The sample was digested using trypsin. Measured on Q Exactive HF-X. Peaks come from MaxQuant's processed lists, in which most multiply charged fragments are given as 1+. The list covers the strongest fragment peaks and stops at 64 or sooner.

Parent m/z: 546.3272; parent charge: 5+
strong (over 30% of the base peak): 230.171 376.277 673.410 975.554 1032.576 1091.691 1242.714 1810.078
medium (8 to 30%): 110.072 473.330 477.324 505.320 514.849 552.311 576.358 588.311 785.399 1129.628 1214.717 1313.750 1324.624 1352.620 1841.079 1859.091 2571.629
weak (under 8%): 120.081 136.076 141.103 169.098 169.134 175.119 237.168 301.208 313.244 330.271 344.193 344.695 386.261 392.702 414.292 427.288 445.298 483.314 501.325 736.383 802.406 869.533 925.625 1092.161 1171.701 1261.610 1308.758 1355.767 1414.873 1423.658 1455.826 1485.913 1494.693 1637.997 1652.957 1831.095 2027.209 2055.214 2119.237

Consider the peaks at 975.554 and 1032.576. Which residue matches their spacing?
Difference 57.022, in line with glycine (G) (residue mass 57.021).

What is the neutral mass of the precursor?
Neutral mass: 2726.600 Da; formula: (m/z − 1.00728) × 5.

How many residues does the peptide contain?
The peptide is 18 residues long.

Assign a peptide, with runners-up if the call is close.
(+229.16)-K(+229.16)EGSDGPLATSK(+229.16)PVPAEK(+229.16) - 99%

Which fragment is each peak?
376.277 (y1+); 505.320 (y2+); 576.358 (y3+); 673.410 (y4+); 869.533 (y6+); 1414.873 (y9+); 1485.913 (y10+); 975.554 (b5+); 1032.576 (b6+); 1129.628 (b7+); 1242.714 (b8+); 1313.750 (b9+); 1859.091 (b12+); 2055.214 (b14+); 1841.079 (b12-H2O+); 1214.717 (a8+); 1831.095 (a12+); 2027.209 (a14+); 141.103 (internal-PA-CO); 169.098 (internal-PA); 427.288 (internal-SK(+229.16)-H2O); 445.298 (internal-SK(+229.16)); 230.171 (whole tag)

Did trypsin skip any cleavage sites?
Number missed: 1, directly after K1.

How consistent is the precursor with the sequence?
m/z calculated: 546.3271. Resulting error: +0.2 ppm.